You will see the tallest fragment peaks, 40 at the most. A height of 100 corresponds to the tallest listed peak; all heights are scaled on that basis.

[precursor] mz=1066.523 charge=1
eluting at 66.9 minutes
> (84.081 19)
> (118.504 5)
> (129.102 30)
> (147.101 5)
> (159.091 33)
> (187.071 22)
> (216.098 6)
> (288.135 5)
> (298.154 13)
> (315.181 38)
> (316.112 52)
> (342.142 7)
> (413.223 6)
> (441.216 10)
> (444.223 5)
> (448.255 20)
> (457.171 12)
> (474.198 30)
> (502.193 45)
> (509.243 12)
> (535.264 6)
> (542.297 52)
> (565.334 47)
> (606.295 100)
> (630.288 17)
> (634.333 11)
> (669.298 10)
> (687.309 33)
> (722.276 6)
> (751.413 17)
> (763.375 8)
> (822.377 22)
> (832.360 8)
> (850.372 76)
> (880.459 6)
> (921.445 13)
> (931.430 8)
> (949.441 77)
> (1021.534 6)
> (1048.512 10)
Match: GEEWKGYVV
Certainty: 99%
Close rivals: none
Mods: none
Molecular formula: C50H71N11O15
Theoretical neutral mass: 1065.5131 Da
Share of listed intensity explained: 68%
Cleavages seen: 7 of 8
Species: Homo sapiens
Order not shown by the fragments: G1-E2
Interpreted peaks: 565.334 is y5; 751.413 is y6; 880.459 is y7; 187.071 is b2; 316.112 is b3; 502.193 is b4; 630.288 is b5; 687.309 is b6; 850.372 is b7; 949.441 is b8; 669.298 is b6-H2O; 832.360 is b7-H2O; 931.430 is b8-H2O; 474.198 is a4; 822.377 is a7; 921.445 is a8; 1048.512 is prec-H2O; 315.181 is internal WK; 444.223 is internal EWK; 448.255 is internal KGYV; 535.264 is internal WKGY; 84.081 is immonium K-NH3; 159.091 is immonium W

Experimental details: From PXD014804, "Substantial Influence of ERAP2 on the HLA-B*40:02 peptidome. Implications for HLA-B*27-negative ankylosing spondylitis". Source organism: Homo sapiens. Sample conditions: strain: HMy2.C1R transfected with HLA-B*40:02; material: B lymphoblastoid cells; extract: HLA class I-bound peptides (W6/32 immunoaffinity, acid elution). Measurement was carried out with no protease digestion. Recorded with HCD fragmentation (instrument: Q Exactive).